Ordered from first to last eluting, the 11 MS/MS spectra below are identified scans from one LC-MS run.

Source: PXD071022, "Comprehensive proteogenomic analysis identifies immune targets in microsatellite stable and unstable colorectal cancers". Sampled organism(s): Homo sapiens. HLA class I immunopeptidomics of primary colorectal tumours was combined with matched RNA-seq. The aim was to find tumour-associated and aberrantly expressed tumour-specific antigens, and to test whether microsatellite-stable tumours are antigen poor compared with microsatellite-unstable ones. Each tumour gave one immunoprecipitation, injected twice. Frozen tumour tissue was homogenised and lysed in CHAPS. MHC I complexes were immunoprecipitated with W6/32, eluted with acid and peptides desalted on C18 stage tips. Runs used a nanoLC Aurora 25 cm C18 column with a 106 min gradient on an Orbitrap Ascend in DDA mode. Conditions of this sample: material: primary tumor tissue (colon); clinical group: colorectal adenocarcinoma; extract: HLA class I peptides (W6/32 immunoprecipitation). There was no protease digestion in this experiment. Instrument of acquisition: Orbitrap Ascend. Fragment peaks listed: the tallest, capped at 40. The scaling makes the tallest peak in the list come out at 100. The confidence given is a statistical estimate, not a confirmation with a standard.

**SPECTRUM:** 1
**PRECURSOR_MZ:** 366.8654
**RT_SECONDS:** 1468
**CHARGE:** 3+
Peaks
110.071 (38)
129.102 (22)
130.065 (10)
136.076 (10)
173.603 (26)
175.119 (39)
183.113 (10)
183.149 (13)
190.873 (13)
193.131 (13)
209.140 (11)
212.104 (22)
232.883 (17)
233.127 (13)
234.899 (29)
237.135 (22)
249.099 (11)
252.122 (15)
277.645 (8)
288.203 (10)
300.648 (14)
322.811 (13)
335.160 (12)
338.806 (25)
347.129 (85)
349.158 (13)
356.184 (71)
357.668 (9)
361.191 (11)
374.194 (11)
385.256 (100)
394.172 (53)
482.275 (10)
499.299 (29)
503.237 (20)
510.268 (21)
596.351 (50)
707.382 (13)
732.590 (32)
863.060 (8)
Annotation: 385.256 (y3); 356.184 (b3-H2O); 596.351 (y5); 175.119 (y1); 110.071 (immonium H); 499.299 (y4); 237.135 (b2); 212.104 (int(PN)); 503.237 (b4); 252.122 (b4++); 300.648 (b5++); 193.131 (y3++); 349.158 (b6-NH3++); 707.382 (y6-H2O); 374.194 (b3); 209.140 (a2); 361.191 (precursor-NH3+++); 288.203 (y2); 482.275 (y4-NH3); 357.668 (b6++)
Top candidate: HVHEPNPLR, 99%
Mods: none
Elemental formula: C48H75N17O13
Monoisotopic mass: 1097.5730 Da
Protein: Eukaryotic translation initiation factor 2-alpha kinase 1 (EIF2AK1, Q9BQI3)
Observed mass: 1097.574 Da
Stretches of unproven order: H1-V2

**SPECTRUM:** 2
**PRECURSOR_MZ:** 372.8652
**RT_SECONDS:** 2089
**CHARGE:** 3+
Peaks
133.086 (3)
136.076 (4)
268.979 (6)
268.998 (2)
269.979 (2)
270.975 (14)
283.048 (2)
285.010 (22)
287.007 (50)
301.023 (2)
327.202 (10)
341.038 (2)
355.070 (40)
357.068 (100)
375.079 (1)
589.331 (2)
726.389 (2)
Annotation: 136.076 (immonium Y); 726.389 (y6); 589.331 (y5)
Top candidate: YLNHEVSRV, 90%
Mods: none
Elemental formula: C49H77N15O15
Monoisotopic mass: 1115.5724 Da
Protein: Unconventional myosin-Ia (MYO1A, Q9UBC5)
Observed mass: 1115.574 Da
Stretches of unproven order: Y1-N3, E5-V9

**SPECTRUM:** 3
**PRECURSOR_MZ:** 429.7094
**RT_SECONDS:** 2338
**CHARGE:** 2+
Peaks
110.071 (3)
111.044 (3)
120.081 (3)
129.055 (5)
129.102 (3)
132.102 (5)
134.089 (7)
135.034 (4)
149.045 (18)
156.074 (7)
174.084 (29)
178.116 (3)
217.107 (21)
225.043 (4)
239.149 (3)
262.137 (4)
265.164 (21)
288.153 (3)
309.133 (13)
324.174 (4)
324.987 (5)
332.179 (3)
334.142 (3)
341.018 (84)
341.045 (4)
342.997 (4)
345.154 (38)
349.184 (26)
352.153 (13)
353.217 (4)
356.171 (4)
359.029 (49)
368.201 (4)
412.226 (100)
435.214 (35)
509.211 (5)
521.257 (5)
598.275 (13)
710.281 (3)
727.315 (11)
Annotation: 598.275 (b6); 727.315 (b7); 132.102 (y1); 356.171 (b3); 710.281 (b7-NH3); 110.071 (immonium H); 120.081 (immonium F); 332.179 (y3)
Top candidate: FAHGNAEL, 90%
Mods: none
Elemental formula: C38H55N11O12
Monoisotopic mass: 857.4032 Da
Protein: Zinc finger CCCH domain-containing protein 7A (ZC3H7A, Q8IWR0)
Observed mass: 857.404 Da
Stretches of unproven order: F1-H3, G4-N5

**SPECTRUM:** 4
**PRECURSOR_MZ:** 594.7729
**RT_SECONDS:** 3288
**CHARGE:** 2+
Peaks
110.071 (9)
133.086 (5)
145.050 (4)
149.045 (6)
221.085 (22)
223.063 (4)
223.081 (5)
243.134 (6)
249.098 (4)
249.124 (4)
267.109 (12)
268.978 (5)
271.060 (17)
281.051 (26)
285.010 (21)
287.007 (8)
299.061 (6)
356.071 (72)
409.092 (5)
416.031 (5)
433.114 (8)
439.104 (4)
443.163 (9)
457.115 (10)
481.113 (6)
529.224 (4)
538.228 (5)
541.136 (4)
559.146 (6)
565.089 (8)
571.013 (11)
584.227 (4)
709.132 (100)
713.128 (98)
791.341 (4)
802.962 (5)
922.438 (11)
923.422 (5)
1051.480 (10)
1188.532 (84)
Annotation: 1188.532 (precursor); 267.109 (b2); 922.438 (y7); 1051.480 (y8); 110.071 (immonium H); 243.134 (y2-H2O); 529.224 (b8++); 584.227 (b4); 249.098 (b2-H2O)
Top candidate: HEWMKSEEL, 90%
Mods: none
Elemental formula: C52H77N13O17S
Monoisotopic mass: 1187.5281 Da
Protein: Alpha/beta-tubulin-N-acetyltransferase 9 (NAT9, Q9BTE0)
Observed mass: 1187.531 Da
Stretches of unproven order: W3-M4, K5-E8

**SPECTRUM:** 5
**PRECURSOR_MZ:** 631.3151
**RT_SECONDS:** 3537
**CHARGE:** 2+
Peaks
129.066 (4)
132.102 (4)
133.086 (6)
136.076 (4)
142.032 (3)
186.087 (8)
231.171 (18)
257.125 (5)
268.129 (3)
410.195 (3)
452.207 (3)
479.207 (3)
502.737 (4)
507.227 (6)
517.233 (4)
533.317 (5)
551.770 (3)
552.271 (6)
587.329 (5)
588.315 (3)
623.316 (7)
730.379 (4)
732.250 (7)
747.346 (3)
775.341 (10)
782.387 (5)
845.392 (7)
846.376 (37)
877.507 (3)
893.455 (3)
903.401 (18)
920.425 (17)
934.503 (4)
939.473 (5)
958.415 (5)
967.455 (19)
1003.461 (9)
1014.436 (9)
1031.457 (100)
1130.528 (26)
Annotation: 1031.457 (b10); 846.376 (b8); 1130.528 (b11); 967.455 (b10-CH4SO); 231.171 (y2); 903.401 (b9); 775.341 (b7); 1014.436 (b10-NH3); 1003.461 (a10); 186.087 (int(GQ)); 507.227 (b10-H2O++); 257.125 (int(AGQ)); 730.379 (y7-NH3); 129.066 (int(AG)); 132.102 (y1); 452.207 (b9++); 747.346 (a7)
Top candidate: GEDGRM[+15.9949]IAGQVL, 90%
Mods: oxidation on M6
Elemental formula: C51H88N16O19S
Monoisotopic mass: 1260.6132 Da
Protein: Heterogeneous nuclear ribonucleoproteins C1/C2 (HNRNPC, P07910)
Observed mass: 1260.616 Da
Stretches of unproven order: G1-I7

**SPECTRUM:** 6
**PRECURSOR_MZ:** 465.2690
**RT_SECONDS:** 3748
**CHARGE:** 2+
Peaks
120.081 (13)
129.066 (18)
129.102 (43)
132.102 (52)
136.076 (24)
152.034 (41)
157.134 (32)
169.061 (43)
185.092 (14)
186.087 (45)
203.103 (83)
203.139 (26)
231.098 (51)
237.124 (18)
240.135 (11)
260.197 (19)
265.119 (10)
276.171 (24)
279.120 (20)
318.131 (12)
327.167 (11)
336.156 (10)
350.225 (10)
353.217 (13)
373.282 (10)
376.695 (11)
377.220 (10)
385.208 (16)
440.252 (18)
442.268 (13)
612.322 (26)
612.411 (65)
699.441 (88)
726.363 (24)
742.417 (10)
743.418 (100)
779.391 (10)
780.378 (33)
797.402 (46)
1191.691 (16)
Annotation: 699.441 (y7); 203.103 (a2); 612.411 (y6); 132.102 (y1); 231.098 (b2); 260.197 (y2); 353.217 (int(PAAL)); 318.131 (b3); 327.167 (int(SPAA)); 240.135 (int(PAA)); 350.225 (y7++); 373.282 (y3)
Top candidate: TESPAALKL, 99%
Mods: none
Elemental formula: C41H72N10O14
Monoisotopic mass: 928.5229 Da
Protein: Rho guanine nucleotide exchange factor 16 (ARHGEF16, Q5VV41)
Observed mass: 928.523 Da
Stretches of unproven order: T1-E2, P4-A6

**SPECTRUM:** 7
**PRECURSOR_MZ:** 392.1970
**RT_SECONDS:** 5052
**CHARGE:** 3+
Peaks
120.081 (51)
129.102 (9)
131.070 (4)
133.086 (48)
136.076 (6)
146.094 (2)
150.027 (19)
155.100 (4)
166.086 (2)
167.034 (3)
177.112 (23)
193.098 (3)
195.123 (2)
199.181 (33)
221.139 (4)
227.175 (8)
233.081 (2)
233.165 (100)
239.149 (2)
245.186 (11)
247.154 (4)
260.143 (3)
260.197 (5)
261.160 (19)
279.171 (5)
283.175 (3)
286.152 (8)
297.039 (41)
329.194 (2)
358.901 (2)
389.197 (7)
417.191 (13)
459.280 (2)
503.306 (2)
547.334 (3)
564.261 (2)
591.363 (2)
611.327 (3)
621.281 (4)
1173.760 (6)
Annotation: 120.081 (immonium F); 417.191 (b3); 286.152 (b2); 389.197 (a3); 136.076 (immonium Y); 260.197 (y2); 621.281 (b5); 611.327 (y5); 564.261 (b4)
Top candidate: REMFGYMKL, 99%
Mods: none
Elemental formula: C53H83N13O13S2
Monoisotopic mass: 1173.5675 Da
Observed mass: 1173.569 Da
Stretches of unproven order: R1-E2, Y6-M7, K8-L9

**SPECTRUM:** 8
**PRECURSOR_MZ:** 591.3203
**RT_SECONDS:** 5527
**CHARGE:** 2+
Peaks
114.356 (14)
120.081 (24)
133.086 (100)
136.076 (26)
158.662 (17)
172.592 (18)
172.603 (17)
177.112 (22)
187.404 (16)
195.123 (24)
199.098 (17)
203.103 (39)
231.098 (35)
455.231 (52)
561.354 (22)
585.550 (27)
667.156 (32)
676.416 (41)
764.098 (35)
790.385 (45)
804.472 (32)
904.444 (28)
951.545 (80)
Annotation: 951.545 (y7); 790.385 (b6); 676.416 (y5); 203.103 (a2); 231.098 (b2); 804.472 (y6); 120.081 (immonium F)
Top candidate: TEFQQRFIL, 99%
Mods: none
Elemental formula: C55H84N14O15
Monoisotopic mass: 1180.6241 Da
Protein: R3H domain-containing protein 2 (R3HDM2, Q9Y2K5)
Observed mass: 1180.626 Da
Stretches of unproven order: T1-E2, Q5-R6, F7-L9

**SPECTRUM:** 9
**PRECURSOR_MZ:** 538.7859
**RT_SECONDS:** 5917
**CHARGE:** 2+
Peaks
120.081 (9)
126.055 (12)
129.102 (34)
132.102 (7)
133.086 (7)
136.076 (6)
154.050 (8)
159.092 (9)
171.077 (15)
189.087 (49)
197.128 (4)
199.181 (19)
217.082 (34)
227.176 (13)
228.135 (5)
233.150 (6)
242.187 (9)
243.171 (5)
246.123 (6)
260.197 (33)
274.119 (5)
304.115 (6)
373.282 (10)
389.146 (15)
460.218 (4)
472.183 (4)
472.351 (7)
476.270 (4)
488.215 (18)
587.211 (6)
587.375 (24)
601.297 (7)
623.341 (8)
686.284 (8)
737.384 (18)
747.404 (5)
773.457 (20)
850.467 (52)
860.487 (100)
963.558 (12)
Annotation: 860.487 (y7); 189.087 (a2); 217.082 (b2); 260.197 (y2); 587.375 (y5); 773.457 (y6); 488.215 (int(SWDV)); 389.146 (int(SWD)); 373.282 (y3); 159.092 (immonium W); 242.187 (y2-H2O); 686.284 (b6-H2O); 472.351 (y4); 132.102 (y1); 304.115 (b3); 246.123 (int(SW-CO)); 587.211 (b5-H2O); 243.171 (y2-NH3); 274.119 (int(SW)); 472.183 (b4-H2O)
Top candidate: SESWDVIKL, 99%
Mods: none
Elemental formula: C49H77N11O16
Monoisotopic mass: 1075.5550 Da
Protein: Unconventional myosin-VIIb (MYO7B, Q6PIF6)
Observed mass: 1075.557 Da
Stretches of unproven order: S1-E2

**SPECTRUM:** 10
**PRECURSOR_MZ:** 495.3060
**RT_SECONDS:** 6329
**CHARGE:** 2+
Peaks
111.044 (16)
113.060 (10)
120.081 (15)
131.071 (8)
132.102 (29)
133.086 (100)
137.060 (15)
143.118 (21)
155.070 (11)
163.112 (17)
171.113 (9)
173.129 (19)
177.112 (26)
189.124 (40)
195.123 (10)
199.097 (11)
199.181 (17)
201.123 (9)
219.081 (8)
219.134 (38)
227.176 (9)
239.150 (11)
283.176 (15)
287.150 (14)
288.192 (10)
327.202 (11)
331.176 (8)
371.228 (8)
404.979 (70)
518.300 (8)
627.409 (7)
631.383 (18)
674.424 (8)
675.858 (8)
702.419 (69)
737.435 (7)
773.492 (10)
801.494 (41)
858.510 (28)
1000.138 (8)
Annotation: 702.419 (b6); 801.494 (b7); 189.124 (y2); 132.102 (y1); 858.510 (b8); 631.383 (b5); 120.081 (immonium F); 288.192 (y3); 773.492 (a7); 171.113 (y2-H2O); 518.300 (b4); 674.424 (a6)
Top candidate: KEFLIAVGL, 85% or FLVATVAVGL, 5% or AVAYIIAVLG, 5%
Another sequence also explains some of the peaks.
Mods: none
Elemental formula: C48H80N10O12
Monoisotopic mass: 988.5957 Da
Protein: Autophagy-related protein 2 homolog B (ATG2B, Q96BY7)
Observed mass: 988.597 Da
Stretches of unproven order: K1-L4

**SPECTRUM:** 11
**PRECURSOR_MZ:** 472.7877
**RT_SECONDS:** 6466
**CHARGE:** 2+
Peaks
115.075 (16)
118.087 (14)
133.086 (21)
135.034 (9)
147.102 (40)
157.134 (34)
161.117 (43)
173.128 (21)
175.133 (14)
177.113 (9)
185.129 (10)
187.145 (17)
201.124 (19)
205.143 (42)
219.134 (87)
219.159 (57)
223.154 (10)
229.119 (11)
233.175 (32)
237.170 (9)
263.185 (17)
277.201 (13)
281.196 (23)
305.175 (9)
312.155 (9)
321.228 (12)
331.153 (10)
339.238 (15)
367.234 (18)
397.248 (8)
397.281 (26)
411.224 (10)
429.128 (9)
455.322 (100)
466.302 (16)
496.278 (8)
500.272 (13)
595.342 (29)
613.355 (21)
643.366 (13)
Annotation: 219.134 (y2); 595.342 (b6-H2O); 173.128 (a2); 613.355 (b6); 201.124 (b2); 118.087 (y1); 500.272 (b5); 411.224 (b4-H2O)
Top candidate: LSLDALLTV, 99%
Mods: none
Elemental formula: C43H77N9O14
Monoisotopic mass: 943.5590 Da
Protein: Golgi-specific brefeldin A-resistance guanine nucleotide exchange factor 1 (GBF1, Q92538)
Observed mass: 943.561 Da
Stretches of unproven order: L1-S2, L3-A5